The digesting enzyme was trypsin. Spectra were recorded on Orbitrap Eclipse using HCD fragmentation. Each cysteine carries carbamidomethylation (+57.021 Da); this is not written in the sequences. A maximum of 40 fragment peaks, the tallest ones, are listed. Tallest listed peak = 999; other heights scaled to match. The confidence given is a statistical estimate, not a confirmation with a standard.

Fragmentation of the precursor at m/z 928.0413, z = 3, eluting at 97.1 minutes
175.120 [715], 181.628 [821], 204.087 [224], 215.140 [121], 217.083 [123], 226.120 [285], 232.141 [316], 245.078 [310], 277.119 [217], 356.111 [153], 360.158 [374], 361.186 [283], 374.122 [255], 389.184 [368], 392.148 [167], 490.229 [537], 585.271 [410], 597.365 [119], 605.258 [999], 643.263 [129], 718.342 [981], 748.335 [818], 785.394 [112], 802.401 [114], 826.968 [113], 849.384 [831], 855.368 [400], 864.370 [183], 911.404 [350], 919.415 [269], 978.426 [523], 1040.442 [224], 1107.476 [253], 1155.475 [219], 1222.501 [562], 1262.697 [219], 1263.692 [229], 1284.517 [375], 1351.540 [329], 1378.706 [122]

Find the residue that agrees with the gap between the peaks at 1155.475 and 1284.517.
Observed 129.042, residue mass 129.043, matched to glutamate (E).

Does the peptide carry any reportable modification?
None.

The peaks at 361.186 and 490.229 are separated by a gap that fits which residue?
The gap amounts to 129.043; the matching residue is glutamate (E) at residue mass 129.043.

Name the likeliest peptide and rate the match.
* PFDPQYYEDEFEDEEMLDEEGR (very high)

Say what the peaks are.
605.258,y5
718.342,y6
849.384,y7
748.335,b6
175.120,y1
1222.501,y10
490.229,y4
978.426,y8
585.271,b5
1284.517,b10
360.158,b3
389.184,PQY internal
911.404,b7
1351.540,y11
232.141,y2
245.078,ED internal
226.120,PQ internal
361.186,y3
374.122,EDE internal
1107.476,y9
1040.442,b8
1155.475,b9
277.119,EF internal
392.148,DEF internal
356.111,EDE-H2O internal
217.083,ED-CO internal

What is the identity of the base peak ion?
mz=605.258; ion=y5; description=the last 5 residues (DEEGR), charge 1+

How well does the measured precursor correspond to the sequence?
The m/z should be 928.0377 in theory, so the error is +3.9 ppm.

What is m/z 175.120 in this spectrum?
The peak at m/z 175.120 is the ion y1, which here means the last residue (R), charge 1+.